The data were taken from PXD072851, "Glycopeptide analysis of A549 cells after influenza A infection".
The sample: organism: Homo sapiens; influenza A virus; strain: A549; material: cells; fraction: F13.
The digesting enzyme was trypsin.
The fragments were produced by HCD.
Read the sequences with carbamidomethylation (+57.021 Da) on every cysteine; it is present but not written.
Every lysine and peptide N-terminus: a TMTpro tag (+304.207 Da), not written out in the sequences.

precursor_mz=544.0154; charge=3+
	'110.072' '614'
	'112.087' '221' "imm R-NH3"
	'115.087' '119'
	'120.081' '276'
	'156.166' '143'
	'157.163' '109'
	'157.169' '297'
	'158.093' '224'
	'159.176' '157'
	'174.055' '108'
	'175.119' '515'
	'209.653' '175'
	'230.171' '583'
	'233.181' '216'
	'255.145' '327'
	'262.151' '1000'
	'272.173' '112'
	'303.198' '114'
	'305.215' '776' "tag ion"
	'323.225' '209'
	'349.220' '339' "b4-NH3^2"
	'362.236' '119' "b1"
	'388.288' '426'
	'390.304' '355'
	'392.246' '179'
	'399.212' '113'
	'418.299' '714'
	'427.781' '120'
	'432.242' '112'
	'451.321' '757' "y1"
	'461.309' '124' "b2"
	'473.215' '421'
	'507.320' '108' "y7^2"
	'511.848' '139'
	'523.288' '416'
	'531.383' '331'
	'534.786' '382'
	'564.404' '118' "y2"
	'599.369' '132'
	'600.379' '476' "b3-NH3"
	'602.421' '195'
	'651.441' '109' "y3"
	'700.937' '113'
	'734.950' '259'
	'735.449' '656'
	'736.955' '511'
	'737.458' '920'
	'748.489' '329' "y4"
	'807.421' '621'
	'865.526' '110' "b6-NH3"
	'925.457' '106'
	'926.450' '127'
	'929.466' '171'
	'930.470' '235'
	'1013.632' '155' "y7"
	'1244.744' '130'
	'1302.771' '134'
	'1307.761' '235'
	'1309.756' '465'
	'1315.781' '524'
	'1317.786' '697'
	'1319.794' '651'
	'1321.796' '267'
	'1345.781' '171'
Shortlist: {"GVRPPAPSLK": 0.90}
Calculated monoisotopic mass: 1629.0223 Da
Error: +1.3 ppm
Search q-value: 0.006
From protein: Sortilin-related receptor (SORL1, Q92673)
Residues: 1840-1849
Taxon: Homo sapiens
Measured neutral mass: 1629.024 Da